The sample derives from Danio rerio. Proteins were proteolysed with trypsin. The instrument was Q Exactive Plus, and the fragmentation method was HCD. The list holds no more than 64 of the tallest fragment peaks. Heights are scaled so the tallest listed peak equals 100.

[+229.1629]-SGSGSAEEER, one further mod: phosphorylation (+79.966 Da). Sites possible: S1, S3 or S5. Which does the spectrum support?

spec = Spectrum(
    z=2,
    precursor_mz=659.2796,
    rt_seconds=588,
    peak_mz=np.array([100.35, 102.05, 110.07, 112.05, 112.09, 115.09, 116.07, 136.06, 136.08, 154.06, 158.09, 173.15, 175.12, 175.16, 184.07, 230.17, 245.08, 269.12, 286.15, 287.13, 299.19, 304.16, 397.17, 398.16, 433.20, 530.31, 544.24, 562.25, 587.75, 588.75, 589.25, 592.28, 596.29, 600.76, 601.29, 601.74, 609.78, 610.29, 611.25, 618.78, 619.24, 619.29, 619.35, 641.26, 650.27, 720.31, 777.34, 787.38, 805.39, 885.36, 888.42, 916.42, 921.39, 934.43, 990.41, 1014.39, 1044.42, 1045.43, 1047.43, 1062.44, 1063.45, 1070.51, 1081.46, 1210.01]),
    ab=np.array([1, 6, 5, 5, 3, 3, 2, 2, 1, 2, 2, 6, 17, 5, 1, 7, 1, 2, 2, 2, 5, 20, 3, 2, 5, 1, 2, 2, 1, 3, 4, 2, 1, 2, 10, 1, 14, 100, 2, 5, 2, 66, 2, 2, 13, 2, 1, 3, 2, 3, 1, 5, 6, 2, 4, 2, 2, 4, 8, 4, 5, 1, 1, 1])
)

The modification sits at S1, so the peptide is [+229.1629]-S[+79.9663]GSGSAEEER. Placement on S1 fits b1 at 397.17 and y9 at 921.39; placement on S3 does not. S1 fits b1 at 397.17, y6 at 720.31 and y9 at 921.39; the alternative, S5, fails to.

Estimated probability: 99%
Peaks accounted for:
m/z 102.05: imm(E)
m/z 112.09: imm(R-NH3)
m/z 158.09: y1-NH3
m/z 175.12: y1
m/z 230.17: tag ion
m/z 286.15: y2-H2O
m/z 287.13: y2-NH3
m/z 304.16: y2
m/z 397.17: b1
m/z 433.20: y3
m/z 544.24: y4-H2O
m/z 562.25: y4
m/z 610.29: precursor-H3PO4++
m/z 650.27: precursor-H2O++
m/z 720.31: y6
m/z 777.34: y7
m/z 787.38: b7-H3PO4
m/z 885.36: b7
m/z 916.42: b8-H3PO4
m/z 921.39: y9
m/z 1014.39: b8